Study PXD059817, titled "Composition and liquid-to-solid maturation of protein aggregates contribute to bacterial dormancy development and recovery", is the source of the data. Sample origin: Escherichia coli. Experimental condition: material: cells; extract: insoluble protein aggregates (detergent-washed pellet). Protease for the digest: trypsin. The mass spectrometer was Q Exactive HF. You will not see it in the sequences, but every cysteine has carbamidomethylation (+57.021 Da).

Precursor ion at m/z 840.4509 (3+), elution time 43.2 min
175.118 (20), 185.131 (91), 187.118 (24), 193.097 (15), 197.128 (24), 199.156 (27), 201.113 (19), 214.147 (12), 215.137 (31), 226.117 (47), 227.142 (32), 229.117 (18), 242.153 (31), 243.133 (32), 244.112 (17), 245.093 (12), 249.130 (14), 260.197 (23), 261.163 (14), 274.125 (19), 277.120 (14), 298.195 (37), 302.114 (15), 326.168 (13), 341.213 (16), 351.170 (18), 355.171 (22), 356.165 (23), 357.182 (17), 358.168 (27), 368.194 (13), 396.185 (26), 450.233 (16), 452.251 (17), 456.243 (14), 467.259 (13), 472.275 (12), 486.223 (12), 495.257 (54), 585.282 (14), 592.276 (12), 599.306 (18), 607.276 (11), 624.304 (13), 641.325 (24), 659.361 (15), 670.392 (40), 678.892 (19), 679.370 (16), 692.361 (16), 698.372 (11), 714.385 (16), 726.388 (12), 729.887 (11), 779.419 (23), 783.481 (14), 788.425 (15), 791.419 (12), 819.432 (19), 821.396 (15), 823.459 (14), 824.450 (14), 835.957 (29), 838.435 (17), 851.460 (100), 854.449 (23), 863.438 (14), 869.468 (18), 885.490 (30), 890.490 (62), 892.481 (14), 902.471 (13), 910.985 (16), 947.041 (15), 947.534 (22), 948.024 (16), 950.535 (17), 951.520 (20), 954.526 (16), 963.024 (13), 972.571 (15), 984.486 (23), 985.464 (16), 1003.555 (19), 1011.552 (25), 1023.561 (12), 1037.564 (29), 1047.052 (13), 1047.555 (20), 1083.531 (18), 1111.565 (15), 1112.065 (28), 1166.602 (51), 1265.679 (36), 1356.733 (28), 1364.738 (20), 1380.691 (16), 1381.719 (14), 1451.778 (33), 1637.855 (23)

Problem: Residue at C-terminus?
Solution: Lysine (K).

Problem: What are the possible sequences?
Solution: AIIEDAGLVWSVVESVPIHEDIK
Match confidence: 99%

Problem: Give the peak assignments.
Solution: 851.46 y7; 185.13 b2; 1166.60 y10; 1265.68 y11; 1451.78 y13; 1037.56 y9; 1112.07 y20^2 isotope; 641.33 y5; 1637.86 y14; 260.20 y2; 1047.56 y19^2 isotope; 1364.74 y12; 819.43 y14^2; 950.54 y8; 1111.57 y20^2; 467.26 y8-17^2; 1047.05 y19^2; 624.30 y5-17; 592.28 internal PIHED; 726.39 y13^2